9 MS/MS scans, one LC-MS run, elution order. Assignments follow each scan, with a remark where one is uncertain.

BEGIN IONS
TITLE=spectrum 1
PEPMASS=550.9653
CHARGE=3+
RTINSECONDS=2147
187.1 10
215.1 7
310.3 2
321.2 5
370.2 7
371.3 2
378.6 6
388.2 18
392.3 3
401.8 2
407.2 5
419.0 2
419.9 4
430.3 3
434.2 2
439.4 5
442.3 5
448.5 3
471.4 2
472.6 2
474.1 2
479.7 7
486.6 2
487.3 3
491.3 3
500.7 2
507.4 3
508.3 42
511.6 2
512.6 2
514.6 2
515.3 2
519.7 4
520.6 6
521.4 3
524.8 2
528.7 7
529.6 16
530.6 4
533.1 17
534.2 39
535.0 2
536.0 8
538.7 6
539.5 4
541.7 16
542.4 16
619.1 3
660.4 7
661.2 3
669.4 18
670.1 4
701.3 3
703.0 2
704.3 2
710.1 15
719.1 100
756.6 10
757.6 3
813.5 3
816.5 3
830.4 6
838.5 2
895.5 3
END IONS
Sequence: TLVTH[+57.0215]QTGPDGQVIK
Estimated confidence: moderate, 65%
Also possible: another sequence or form (very low, 35%)
Marked peaks: 187.1 -> a2 | 215.1 -> b2 | 487.3 -> y4 | 669.4 -> y12^2+ | 710.1 -> y13-H2O^2+ | 719.1 -> y13^2+ | 756.6 -> y7 | 757.6 -> y7 13C | 813.5 -> y8 | 838.5 -> b7 | 895.5 -> b8

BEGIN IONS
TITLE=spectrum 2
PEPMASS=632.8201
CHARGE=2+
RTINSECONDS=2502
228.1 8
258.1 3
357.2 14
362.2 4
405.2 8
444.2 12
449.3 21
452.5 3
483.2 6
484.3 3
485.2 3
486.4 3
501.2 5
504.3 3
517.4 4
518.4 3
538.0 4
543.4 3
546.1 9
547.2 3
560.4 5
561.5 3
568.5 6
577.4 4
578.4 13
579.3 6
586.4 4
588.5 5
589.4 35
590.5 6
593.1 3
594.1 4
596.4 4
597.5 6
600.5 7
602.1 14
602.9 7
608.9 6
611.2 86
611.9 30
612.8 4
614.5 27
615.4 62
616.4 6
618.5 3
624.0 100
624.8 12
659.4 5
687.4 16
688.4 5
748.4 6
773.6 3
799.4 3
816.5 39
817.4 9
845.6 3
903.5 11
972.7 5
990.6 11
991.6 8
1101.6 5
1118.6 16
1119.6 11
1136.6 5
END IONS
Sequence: [+43.0058]-MVSRAVESSQK
Estimated confidence: high, 90%
Intensity explained: 39%
Bond coverage: 8 of 10
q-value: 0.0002
Protein match: Protein translocase subunit SecA (secA, P28366)
Marked peaks: 258.1 -> y2-NH3 | 362.2 -> y3 | 449.3 -> y4 | 517.4 -> b4 | 546.1 -> y10^2+ | 578.4 -> y5 | 579.3 -> y5 13C | 588.5 -> b5 | 624.0 -> p-H2O^2+ | 687.4 -> b6 | 688.4 -> b6 13C | 748.4 -> y7 | 799.4 -> b7-NH3 | 816.5 -> b7 | 817.4 -> b7 13C | 903.5 -> b8 | 990.6 -> b9 | 1101.6 -> b10-NH3 | 1118.6 -> b10 | 1119.6 -> b10 13C

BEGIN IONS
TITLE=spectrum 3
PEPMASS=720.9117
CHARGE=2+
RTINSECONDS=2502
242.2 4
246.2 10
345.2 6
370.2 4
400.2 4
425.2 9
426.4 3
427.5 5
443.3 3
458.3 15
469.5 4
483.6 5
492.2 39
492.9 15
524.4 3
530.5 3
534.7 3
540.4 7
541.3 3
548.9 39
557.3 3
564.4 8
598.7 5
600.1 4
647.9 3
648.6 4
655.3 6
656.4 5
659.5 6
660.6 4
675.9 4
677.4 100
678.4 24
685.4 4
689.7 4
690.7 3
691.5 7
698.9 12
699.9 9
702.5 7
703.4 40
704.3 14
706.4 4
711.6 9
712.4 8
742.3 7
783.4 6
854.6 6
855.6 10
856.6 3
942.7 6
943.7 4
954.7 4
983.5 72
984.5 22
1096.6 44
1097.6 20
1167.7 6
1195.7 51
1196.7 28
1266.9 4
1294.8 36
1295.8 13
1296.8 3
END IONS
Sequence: [+57.0215]-ALQERQAELVVK
Estimated confidence: low, 55%
Also possible: another sequence or form (low, 45%)
Marked peaks: 242.2 -> b2 | 246.2 -> y2 | 345.2 -> y3 | 370.2 -> b3 | 458.3 -> y4 | 492.2 -> b8^2+ | 548.9 -> b9^2+ | 655.3 -> b5 | 783.4 -> b6 | 854.6 -> b7 | 942.7 -> y8 | 943.7 -> y8 13C | 983.5 -> b8 | 984.5 -> b8 13C | 1096.6 -> b9 | 1097.6 -> b9 13C | 1167.7 -> a10 | 1195.7 -> b10 | 1196.7 -> b10 13C | 1294.8 -> b11

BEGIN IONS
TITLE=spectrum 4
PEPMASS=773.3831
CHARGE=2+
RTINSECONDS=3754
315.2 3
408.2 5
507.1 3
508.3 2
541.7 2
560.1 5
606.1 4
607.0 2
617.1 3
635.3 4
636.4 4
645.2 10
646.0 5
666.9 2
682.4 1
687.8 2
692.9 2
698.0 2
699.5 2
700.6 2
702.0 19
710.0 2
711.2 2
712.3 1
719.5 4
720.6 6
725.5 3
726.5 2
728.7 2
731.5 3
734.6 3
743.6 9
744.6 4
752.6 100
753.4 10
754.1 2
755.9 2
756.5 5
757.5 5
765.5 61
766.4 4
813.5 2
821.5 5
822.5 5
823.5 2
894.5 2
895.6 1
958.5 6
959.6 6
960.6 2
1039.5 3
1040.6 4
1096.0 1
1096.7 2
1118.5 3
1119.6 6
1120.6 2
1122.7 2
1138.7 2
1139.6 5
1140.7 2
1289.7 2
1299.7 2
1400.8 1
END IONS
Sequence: [+43.0058]-TIGLC[+57.0215]HSVQVC[+57.0215]TK
Estimated confidence: low, 40%
Also possible: another sequence or form (low, 60%)
Marked peaks: 315.2 -> b3 | 408.2 -> y3 | 507.1 -> y4 | 635.3 -> y5 | 645.2 -> y11^2+ | 725.5 -> b6 | 821.5 -> y7 | 958.5 -> y8 | 1039.5 -> b9 | 1118.5 -> y9 | 1138.7 -> b10

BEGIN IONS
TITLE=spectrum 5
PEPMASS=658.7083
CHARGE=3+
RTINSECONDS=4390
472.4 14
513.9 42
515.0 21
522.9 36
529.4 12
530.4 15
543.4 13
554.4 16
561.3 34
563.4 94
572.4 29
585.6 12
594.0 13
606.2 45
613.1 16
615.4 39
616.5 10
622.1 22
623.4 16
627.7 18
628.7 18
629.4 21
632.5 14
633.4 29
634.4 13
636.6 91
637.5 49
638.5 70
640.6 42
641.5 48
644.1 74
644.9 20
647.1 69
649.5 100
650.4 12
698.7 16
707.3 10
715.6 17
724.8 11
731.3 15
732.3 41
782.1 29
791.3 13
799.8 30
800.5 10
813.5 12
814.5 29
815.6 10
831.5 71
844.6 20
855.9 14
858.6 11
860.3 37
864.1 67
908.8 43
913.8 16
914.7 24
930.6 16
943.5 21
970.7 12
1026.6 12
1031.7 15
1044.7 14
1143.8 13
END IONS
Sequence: RLYSLPNVTVVK[+43.0058]NAQTK
Estimated confidence: high, 90%
Intensity explained: 29%
Bond coverage: 9 of 16
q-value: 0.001
Protein match: NADH dehydrogenase (ahpF, P42974)
Marked peaks: 472.4 -> b8^2+ | 522.9 -> b9^2+ | 561.3 -> y5 | 572.4 -> b10^2+ | 622.1 -> b11^2+ | 633.4 -> b5 | 634.4 -> b5 13C | 707.3 -> b12^2+ | 732.3 -> y6 | 799.8 -> b14^2+ | 814.5 -> y7-NH3 | 815.6 -> y7-NH3 13C | 831.5 -> y7 | 864.1 -> b15^2+ | 914.7 -> b16^2+ | 930.6 -> y8 | 943.5 -> b8 | 1031.7 -> y9 | 1044.7 -> b9 | 1143.8 -> b10

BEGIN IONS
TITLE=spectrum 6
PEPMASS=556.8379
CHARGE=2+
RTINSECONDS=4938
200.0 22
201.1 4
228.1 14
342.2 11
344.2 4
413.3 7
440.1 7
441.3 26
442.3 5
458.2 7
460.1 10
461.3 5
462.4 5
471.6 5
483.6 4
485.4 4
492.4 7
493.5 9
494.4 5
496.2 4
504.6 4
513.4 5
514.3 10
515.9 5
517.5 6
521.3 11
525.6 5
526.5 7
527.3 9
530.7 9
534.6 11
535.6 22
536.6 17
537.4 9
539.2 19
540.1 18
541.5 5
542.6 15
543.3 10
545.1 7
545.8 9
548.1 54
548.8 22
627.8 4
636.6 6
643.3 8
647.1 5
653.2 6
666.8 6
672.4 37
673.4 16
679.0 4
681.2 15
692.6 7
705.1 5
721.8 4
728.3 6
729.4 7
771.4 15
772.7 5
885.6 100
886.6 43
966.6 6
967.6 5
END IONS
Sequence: [+57.0215]-AVNVIVEIAK
Estimated confidence: low, 55%
Also possible: another sequence or form (low, 45%)
Marked peaks: 200.0 -> a2 or y2-H2O | 228.1 -> b2 | 342.2 -> b3 | 413.3 -> a4 | 441.3 -> b4 | 460.1 -> y4 | 548.1 -> p-H2O^2+ | 672.4 -> y6 | 673.4 -> y6 13C | 771.4 -> y7 | 885.6 -> y8 | 886.6 -> y8 13C

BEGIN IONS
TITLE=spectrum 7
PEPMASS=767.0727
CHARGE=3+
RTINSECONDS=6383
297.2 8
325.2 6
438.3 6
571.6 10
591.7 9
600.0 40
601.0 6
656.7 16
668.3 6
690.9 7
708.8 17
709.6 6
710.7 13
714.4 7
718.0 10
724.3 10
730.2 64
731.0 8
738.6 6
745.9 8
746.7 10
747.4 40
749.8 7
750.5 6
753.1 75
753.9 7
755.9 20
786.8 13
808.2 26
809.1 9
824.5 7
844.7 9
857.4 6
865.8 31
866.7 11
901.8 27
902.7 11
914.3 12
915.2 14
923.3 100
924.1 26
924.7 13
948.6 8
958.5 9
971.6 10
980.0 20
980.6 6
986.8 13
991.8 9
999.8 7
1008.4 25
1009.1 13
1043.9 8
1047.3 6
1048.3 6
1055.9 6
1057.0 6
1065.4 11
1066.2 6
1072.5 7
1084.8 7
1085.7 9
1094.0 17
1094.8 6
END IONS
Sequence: IGNGLDDGVFLGPVIREDNKK[+43.0058]
Estimated confidence: low, 40%
Also possible: IGNGLDDGVFLGPVIREDNK[+43.0058]K (very low, 25%); another sequence or form (very low, 35%)
These differ only in where the modification sits.
Marked peaks for the leading candidate: 325.2 -> b4-NH3 | 600.0 -> y10^2+ | 656.7 -> y11^2+ | 668.3 -> b7-NH3 | 710.7 -> y19^3+ | 724.3 -> b8-H2O | 730.2 -> y12^2+ | 808.2 -> y14^2+ | 824.5 -> b9-NH3 | 865.8 -> y15^2+ | 923.3 -> y16^2+ | 980.0 -> y17^2+ | 991.8 -> b19^2+ | 1008.4 -> y18^2+ | 1065.4 -> y19^2+ | 1094.0 -> y20^2+

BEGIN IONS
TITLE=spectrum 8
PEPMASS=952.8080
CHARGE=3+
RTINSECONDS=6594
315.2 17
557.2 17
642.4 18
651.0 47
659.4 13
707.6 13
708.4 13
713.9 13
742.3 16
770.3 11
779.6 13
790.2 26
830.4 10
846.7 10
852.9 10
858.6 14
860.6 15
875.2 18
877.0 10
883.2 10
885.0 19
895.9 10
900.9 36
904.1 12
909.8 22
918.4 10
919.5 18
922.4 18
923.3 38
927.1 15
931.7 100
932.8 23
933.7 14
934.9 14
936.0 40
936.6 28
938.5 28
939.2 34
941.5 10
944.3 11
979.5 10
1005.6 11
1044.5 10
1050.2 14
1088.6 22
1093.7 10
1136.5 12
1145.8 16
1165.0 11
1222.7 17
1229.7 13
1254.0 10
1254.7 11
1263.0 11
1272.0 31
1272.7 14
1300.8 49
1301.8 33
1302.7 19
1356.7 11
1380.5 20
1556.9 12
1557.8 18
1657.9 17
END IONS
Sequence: NQGGDSSIVDDPSK[+43.0058]LPQAAYQIDVPAK
Estimated confidence: low, 40%
Also possible: another sequence or form (low, 60%)
Marked peaks: 315.2 -> y3 | 642.4 -> y6 | 651.0 -> y12^2+ | 707.6 -> y13^2+ | 742.3 -> b8-NH3 | 770.3 -> y7 or b15-H2O^2+ | 858.6 -> b9 | 885.0 -> y16^2+ | 927.1 -> b18^2+ | 1088.6 -> b11 | 1165.0 -> b22^2+ | 1272.0 -> b24^2+ | 1272.7 -> b13 | 1300.8 -> y12 | 1301.8 -> y12 13C | 1556.9 -> b15

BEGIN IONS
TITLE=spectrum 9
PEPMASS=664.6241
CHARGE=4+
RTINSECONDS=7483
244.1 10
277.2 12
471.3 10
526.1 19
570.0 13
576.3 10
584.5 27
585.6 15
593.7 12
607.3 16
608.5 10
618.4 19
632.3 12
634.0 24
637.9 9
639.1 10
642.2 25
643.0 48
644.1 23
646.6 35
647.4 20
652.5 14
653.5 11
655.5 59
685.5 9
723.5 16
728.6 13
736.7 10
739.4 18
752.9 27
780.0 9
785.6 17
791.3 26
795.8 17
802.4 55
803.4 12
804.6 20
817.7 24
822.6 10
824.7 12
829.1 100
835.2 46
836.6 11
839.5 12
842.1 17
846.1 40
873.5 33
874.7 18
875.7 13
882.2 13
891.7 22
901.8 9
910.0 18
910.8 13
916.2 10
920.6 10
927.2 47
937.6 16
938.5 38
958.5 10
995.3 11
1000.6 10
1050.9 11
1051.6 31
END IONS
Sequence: AVIDPAVGLQGYQAREIAFAINIPK at M+1
Estimated confidence: very high, 99%
Intensity explained: 43%
Bond coverage: 13 of 24
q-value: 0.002
Protein match: Succinate--CoA ligase [ADP-forming] subunit beta (sucC, P80886)
Marked peaks: 244.1 -> y2 | 471.3 -> y4 | 584.5 -> y5 | 655.5 -> y6 | 723.5 -> b8 | 802.4 -> y7 | 803.4 -> y7 13C | 817.7 -> y14^2+ | 829.1 -> y23^3+ | 835.2 -> b16^2+ | 836.6 -> b9 | 846.1 -> y15^2+ | 873.5 -> y8 | 874.7 -> y8 13C | 891.7 -> b17^2+ | 910.0 -> y16^2+ | 927.2 -> b18^2+ | 995.3 -> y18^2+ | 1000.6 -> b19^2+

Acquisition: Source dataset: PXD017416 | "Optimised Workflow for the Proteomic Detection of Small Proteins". Sample organism: Bacillus subtilis subsp. subtilis str. 168. Experimental condition: strain: 168 trp+; material: cells; extract: Lys-C digest; method: LTQ Orbitrap Elite, CID. Fragmentation technique: CID. Fragment masses are of low resolution, good to about 0.5 m/z.